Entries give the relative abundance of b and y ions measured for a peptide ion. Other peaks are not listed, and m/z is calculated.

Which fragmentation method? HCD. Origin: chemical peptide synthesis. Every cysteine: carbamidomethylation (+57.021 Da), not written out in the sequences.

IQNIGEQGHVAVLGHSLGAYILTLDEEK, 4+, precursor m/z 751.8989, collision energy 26
147.113 3 (y1)
242.150 45 (b2)
276.155 2 (y2)
356.193 22 (b3)
469.277 8 (b4)
520.225 3 (y4)
547.622 3 (b16^3+)
604.323 2 (b18^3+)
628.003 7 (b19^3+)
633.309 8 (y5)
682.357 7 (b20^3+)
734.357 30 (y6)
820.929 10 (b16^2+)
846.106 56 (y24^3+)
847.441 23 (y7)
883.801 11 (y25^3+)
910.480 4 (b26^3+)
921.815 100 (y26^3+)
941.500 12 (b19^2+)
960.525 11 (y8)
964.501 13 (y27^3+)
1023.032 25 (b20^2+)
1079.574 15 (b21^2+)
1123.588 12 (y9)
1175.624 3 (y22^2+)
1194.625 5 (y10)
1251.647 19 (y11)
1364.731 4 (y12)
1451.763 3 (y13)

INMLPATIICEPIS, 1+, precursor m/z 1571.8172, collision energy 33
219.134 5 (y2)
228.134 77 (b2)
316.187 32 (y3)
359.175 100 (b3)
472.259 40 (b4)
741.396 29 (b7)
854.480 14 (b8)
967.565 6 (b9)

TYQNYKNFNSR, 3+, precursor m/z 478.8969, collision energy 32
175.119 12 (y1)
262.151 11 (y2)
265.118 13 (b2)
376.194 23 (y3)
383.204 13 (y6^2+)
393.177 2 (b3)
464.735 14 (y7^2+)
507.220 2 (b4)
521.757 26 (y8^2+)
523.262 45 (y4)
585.786 28 (y9^2+)
637.305 100 (y5)
667.318 31 (y10^2+)
670.283 2 (b5)
765.400 40 (y6)
912.421 2 (b7)
928.464 23 (y7)
1042.506 15 (y8)

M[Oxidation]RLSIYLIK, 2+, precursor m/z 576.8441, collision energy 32
147.113 73 (y1)
260.197 49 (y2)
304.144 2 (b2)
373.281 9 (y3)
390.707 13 (b6^2+)
417.228 1 (b3)
447.249 8 (b7^2+)
504.260 2 (b4)
536.344 10 (y4)
617.344 36 (b5)
736.460 2 (y6)
780.407 79 (b6)
849.544 5 (y7)
893.491 100 (b7)
1006.575 33 (b8)

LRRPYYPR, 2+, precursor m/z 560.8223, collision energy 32
175.119 76 (y1)
270.192 28 (b2)
272.172 40 (y2)
426.230 44 (y6^2+)
426.294 62 (b3)
504.280 28 (y7^2+)
695.351 100 (y5)
851.452 95 (y6)

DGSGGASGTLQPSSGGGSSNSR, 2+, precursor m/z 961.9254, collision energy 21
175.119 1 (y1)
262.151 1 (y2)
374.131 1 (b5)
376.194 1 (y3)
445.168 4 (b6)
463.226 2 (y4)
532.200 4 (b7)
550.258 1 (y5)
589.221 2 (b8)
607.279 2 (y6)
664.301 2 (y7)
690.269 4 (b9)
696.329 1 (y15^2+)
721.322 6 (y8)
739.845 3 (y16^2+)
775.364 2 (y17^2+)
803.353 9 (b10)
803.874 3 (y18^2+)
808.354 4 (y9)
832.385 4 (y19^2+)
875.901 2 (y20^2+)
895.386 5 (y10)
904.412 2 (y21^2+)
931.412 49 (b11)
992.439 100 (y11)
1028.464 1 (b12)
1115.496 2 (b13)
1120.498 18 (y12)
1202.528 2 (b14)
1233.582 5 (y13)
1259.550 1 (b15)
1316.571 1 (b16)
1334.630 2 (y14)
1373.593 1 (b17)
1391.651 5 (y15)
1460.625 1 (b18)
1478.683 5 (y16)
1547.657 1 (b19)
1549.720 1 (y17)
1661.700 1 (b20)
1748.732 1 (b21)

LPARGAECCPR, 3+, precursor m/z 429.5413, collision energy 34
175.119 3 (y1)
211.144 1 (b2)
272.172 6 (y2)
296.620 1 (y4^2+)
432.202 4 (y3)
503.221 2 (y8^2+)
538.740 25 (y9^2+)
587.266 100 (y10^2+)
592.233 6 (y4)
721.276 1 (y5)
849.334 4 (y7)

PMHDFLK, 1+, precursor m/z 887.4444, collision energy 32
147.113 2 (y1)
260.197 2 (y2)
366.159 19 (b3)
407.265 15 (y3)
481.186 65 (b4)
522.292 28 (y4)
628.255 87 (b5)
659.351 52 (y5)
741.339 100 (b6)
790.392 12 (y6)

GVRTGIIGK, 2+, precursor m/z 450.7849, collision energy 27
147.113 33 (y1)
157.097 2 (b2)
204.134 86 (y2)
292.679 2 (b6^2+)
313.198 5 (b3)
317.218 24 (y3)
414.246 2 (b4)
471.267 3 (b5)
584.352 70 (b6)
588.372 6 (y6)
697.436 100 (b7)
744.473 4 (y7)
754.457 59 (b8)

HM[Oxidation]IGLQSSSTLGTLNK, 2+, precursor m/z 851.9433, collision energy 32
147.113 17 (y1)
261.156 47 (y2)
285.102 100 (b2)
374.240 26 (y3)
398.186 15 (b3)
455.207 13 (b4)
475.287 18 (y4)
532.309 53 (y5)
568.291 17 (b5)
645.393 23 (y6)
696.350 22 (b6)
833.473 16 (y8)
920.505 23 (y9)
1007.537 56 (y10)
1058.494 19 (b10)
1135.595 33 (y11)
1248.679 13 (y12)
1305.701 62 (y13)
1418.785 74 (y14)

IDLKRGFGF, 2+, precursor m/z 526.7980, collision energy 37
166.086 32 (y1)
223.108 14 (y2)
229.118 27 (b2)
356.200 8 (y6^2+)
412.742 69 (y7^2+)
470.256 43 (y8^2+)
583.299 31 (y5)
711.394 61 (y6)
824.478 67 (y7)
887.510 3 (b8)
939.505 100 (y8)